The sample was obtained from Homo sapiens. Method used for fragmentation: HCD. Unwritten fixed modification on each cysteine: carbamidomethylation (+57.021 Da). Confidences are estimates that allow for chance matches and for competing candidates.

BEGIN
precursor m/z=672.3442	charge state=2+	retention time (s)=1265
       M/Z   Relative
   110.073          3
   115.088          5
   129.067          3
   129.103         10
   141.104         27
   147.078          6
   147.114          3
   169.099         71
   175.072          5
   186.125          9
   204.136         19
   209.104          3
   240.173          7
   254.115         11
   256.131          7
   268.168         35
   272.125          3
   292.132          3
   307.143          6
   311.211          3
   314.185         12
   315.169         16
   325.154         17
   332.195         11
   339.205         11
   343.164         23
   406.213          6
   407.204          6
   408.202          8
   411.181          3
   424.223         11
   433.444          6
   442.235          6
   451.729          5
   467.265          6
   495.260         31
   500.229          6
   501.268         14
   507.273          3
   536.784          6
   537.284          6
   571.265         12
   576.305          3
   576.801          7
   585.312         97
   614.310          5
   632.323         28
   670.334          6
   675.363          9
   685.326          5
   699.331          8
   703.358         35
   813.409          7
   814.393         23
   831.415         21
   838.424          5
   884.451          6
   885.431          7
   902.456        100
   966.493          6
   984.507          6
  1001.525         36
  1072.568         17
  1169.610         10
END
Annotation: [(110.073, "immonium H"), (129.103, "y1-18"), (141.104, "internal PA-28"), (147.078, "a2"), (147.114, "y1"), (169.099, "internal PA"), (175.072, "b2"), (186.125, "y2-18"), (204.136, "y2"), (209.104, "internal AH"), (254.115, "b3-18"), (256.131, "internal SPA"), (268.168, "internal PAV"), (272.125, "b3"), (292.132, "internal YQ"), (314.185, "y3-18"), (315.169, "y3-17"), (325.154, "b4-18"), (332.195, "y3"), (339.205, "internal PAVA"), (343.164, "b4"), (408.202, "internal AQAH"), (424.223, "b5-18"), (442.235, "b5"), (451.729, "y8^2"), (467.265, "internal PAVAQ"), (495.260, "y4"), (500.229, "internal QAHY"), (501.268, "y9^2"), (536.784, "y10^2"), (537.284, "y10^2+i"), (576.801, "y11-17^2"), (585.312, "y11^2"), (632.323, "y5"), (703.358, "y6"), (814.393, "y7-17"), (831.415, "y7"), (885.431, "y8-17"), (902.456, "y8"), (984.507, "y9-17"), (1001.525, "y9"), (1072.568, "y10"), (1169.610, "y11")]
Rank 1: SSPAVAQAHYQGK (very high, 99%)
Backbone bonds with an ion: 11 of 12 | Measured neutral mass: 1342.674 Da | Order taken from the database: none